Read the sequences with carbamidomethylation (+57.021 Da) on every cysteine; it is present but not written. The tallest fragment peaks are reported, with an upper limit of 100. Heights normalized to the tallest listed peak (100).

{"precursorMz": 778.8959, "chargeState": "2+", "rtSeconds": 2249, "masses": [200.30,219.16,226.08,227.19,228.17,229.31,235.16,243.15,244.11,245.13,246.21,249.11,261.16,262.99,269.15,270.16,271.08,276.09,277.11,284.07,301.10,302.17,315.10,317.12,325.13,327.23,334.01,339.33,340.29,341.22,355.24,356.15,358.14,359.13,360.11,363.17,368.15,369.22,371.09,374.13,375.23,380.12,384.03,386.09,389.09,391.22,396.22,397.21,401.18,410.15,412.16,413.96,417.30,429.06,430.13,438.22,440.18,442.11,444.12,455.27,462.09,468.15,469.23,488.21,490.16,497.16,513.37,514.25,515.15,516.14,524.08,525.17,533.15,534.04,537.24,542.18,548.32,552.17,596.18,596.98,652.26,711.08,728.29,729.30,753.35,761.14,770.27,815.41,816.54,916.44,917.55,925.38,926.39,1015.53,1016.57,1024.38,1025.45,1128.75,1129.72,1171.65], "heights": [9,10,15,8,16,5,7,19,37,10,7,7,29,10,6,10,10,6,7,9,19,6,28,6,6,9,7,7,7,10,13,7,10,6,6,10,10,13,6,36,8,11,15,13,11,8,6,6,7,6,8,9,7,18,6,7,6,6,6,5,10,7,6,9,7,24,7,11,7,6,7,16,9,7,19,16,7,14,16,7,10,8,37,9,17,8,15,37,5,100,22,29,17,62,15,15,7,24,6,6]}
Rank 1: AGWNLVTSPQEGAAR, secure, 99%
Formula: C67H105N21O22
Calculated monoisotopic mass: 1555.7743 Da
Explained intensity: 36%
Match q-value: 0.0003
Source protein: N-acetyl-S-alkylcysteine sulfoxide monooxygenase (cmoJ, O34974)
Position in protein: 121-135
Residues whose order the peaks leave open: A1-W3, P9-E11, A13-R15
Matched peaks:
228.17	y2-H2O
315.10	b3
317.12	y3
374.13	y4
375.23	y4 13C
401.18	a4
412.16	b4-NH3
429.06	b4
430.13	b4 13C
514.25	a5
525.17	b5-NH3
542.18	b5
728.29	y7
729.30	y7 13C
815.41	y8
816.54	y8 13C
916.44	y9
917.55	y9 13C
1015.53	y10
1016.57	y10 13C

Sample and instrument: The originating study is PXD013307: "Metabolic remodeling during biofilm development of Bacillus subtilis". Sample: Bacillus subtilis subsp. subtilis NCIB 3610 = ATCC 6051 = DSM 10. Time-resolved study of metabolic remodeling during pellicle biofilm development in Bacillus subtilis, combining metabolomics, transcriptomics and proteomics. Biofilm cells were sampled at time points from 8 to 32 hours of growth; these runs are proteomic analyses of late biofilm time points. Peptides were generated by digestion with trypsin. The peptide ions were fragmented by HCD. Fragment m/z values are accurate only to about 0.5.